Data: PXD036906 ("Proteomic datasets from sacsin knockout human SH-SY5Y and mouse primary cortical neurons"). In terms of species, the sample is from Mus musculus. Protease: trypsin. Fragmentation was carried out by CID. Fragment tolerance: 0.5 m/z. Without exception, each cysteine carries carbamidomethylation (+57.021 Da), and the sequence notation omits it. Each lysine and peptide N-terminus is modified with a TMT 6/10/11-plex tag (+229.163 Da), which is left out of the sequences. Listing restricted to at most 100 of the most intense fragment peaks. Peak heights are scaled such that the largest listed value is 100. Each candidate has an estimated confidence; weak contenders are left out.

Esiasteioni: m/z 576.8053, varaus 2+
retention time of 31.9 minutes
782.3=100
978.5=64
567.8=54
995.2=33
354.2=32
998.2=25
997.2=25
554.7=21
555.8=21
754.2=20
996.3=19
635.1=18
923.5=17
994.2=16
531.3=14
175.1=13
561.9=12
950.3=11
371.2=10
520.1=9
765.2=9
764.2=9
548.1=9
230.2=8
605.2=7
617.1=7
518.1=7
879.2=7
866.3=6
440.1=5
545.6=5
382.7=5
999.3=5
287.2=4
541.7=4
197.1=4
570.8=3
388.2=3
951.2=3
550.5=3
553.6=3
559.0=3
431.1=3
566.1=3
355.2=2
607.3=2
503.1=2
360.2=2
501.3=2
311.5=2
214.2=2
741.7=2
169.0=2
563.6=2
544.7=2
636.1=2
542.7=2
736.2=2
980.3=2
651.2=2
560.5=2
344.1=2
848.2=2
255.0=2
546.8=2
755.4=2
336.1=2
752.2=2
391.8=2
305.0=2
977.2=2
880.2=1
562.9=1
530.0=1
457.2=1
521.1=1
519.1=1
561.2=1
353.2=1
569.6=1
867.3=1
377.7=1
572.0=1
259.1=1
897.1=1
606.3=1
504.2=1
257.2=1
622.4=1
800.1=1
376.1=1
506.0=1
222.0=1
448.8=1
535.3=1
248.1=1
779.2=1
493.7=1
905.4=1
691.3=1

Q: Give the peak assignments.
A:
| m/z | ion |
|---|---|
| 175.1 | y1 |
| 287.2 | b1 |
| 360.2 | a2 |
| 371.2 | y3 |
| 388.2 | b2 |
| 501.3 | y4-NH3 |
| 518.1 | y4 |
| 519.1 | y4 isotope |
| 520.1 | a3 |
| 548.1 | b3 |
| 567.8 | p-H2O^2 |
| 605.2 | y5 |
| 606.3 | y5 isotope |
| 607.3 | a4 |
| 617.1 | b4-H2O |
| 635.1 | b4 |
| 636.1 | b4 isotope |
| 754.2 | a5 |
| 764.2 | b5-H2O |
| 765.2 | y6 |
| 782.3 | b5 |
| 866.3 | y7 |
| 867.3 | y7 isotope |
| 879.2 | b6 |
| 880.2 | b6 isotope |
| 978.5 | b7 |

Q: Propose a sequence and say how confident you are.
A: GTCSFPVR [near certain]

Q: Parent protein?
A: Numb-like protein (Numbl, O08919), residues 76 to 83.

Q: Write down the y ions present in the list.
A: y1, y3, y4, y5, y6 and y7.

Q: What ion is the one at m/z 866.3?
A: At m/z 866.3: y7, corresponding to the last 7 residues (TCSFPVR), charge 1+.